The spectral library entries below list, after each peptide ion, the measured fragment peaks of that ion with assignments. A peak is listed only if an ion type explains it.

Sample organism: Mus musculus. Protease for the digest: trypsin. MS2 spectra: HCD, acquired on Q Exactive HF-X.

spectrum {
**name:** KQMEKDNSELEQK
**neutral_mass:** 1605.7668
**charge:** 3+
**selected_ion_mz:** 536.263
mass/charge   Rel. Int.         Ion
===================================
    129.103        1000    y(1)-H2O
    130.087         185    y(1)-NH3
    147.113         278        y(1)
    240.136         161    b(2)-NH3
    257.162         152        b(2)
    258.144         159    y(2)-NH3
    275.172         137        y(2)
    386.206          49    y(3)-H2O
    646.339          83        y(5)
    675.811          94     y(11)++
    730.841          62     b(12)++
    731.339          96 y(12)-NH3++
    733.379          58        y(6)
    739.847          69     y(12)++
    830.397          21    y(7)-NH3
    847.423          41        y(7)
    857.392          20    b(7)-NH3
    945.418          43    y(8)-NH3
    962.447          57        y(8)
   1219.587          20       y(10)
}
Conf.: 0.99

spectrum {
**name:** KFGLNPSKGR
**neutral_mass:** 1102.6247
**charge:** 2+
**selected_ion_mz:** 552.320
mass/charge   Rel. Int.         Ion
===================================
     84.081        1000  imm(K-NH3)
     86.097          99    imm(L/I)
     87.056          20      imm(N)
    120.081         281      imm(F)
    175.119         316        y(1)
    258.158          50    b(2)-H2O
    259.143          46    b(2)-NH3
    276.170          87        b(2)
    316.164          26    b(3)-NH3
    318.180          24    int(FGL)
    329.684          24      y(6)++
    333.195          29        b(3)
    386.234          46      y(7)++
    414.738          97      y(8)++
    418.282          60        a(4)
    446.274          38        b(4)
    447.266          40        y(4)
    488.277         186      y(9)++
    543.807         252 precursor-NH3++
    544.318         587        y(5)
    641.338          41    y(6)-NH3
    658.363         276        y(6)
    771.453          83        y(7)
    811.433          23    y(8)-NH3
    828.469         542        y(8)
    958.502          45    y(9)-NH3
    975.535         408        y(9)
}
Conf.: 0.99

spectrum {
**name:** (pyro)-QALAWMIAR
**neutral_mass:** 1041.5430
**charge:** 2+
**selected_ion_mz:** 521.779
mass/charge   Rel. Int.         Ion
===================================
     86.097        1000    imm(L/I)
    159.092         421      imm(W)
    175.120         223        y(1)
    246.157         220        y(2)
    296.161         430        b(3)
    359.243         222        y(3)
    490.281         652        y(4)
    553.275         135        b(5)
    676.360         467        y(5)
    747.399         141        y(6)
}
Conf.: 0.99